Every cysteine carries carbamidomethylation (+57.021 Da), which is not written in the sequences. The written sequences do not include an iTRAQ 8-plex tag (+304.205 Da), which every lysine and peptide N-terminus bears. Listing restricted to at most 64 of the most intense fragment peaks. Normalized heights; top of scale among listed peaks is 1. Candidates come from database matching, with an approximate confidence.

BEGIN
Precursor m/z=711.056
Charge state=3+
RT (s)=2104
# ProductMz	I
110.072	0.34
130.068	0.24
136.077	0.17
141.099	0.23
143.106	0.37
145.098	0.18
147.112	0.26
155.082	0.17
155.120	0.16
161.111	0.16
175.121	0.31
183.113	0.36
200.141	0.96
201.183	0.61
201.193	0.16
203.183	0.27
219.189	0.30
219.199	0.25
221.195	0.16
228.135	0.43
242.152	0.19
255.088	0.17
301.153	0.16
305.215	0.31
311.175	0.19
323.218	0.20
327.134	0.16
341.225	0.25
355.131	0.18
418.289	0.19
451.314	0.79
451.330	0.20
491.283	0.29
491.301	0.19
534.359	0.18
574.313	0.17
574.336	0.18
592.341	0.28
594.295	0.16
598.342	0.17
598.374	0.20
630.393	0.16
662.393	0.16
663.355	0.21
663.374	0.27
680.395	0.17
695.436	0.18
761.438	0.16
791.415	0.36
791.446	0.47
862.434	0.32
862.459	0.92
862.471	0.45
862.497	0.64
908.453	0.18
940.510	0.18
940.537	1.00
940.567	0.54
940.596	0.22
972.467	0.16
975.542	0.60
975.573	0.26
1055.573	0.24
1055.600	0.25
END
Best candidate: WTAQALLAGADMM(ox)K, leaning; else WTAQALLAGADM(ox)MK, doubtful
Source protein: Eukaryotic translation initiation factor 3 subunit D (Ahy_A10g051089, A0A444WYH7)
Location: 432-445
Fragment ions (top candidate): 451.314: y1, 975.542: b6, 791.446: b4, 862.471: b5, 592.341: b2, 663.374: b3, 491.301: b1, 574.336: b2-H2O, 598.342: y2, 972.467: y6

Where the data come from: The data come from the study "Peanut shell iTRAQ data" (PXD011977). The biological source of the sample is Arachis hypogaea. Recorded for this sample: run type: fraction series; material: shell; extract: high-pH reversed-phase peptide fraction; itraq channels: mixed treatment conditions. The proteins were cleaved with trypsin. Measurements were performed with TripleTOF 5600 as the instrument.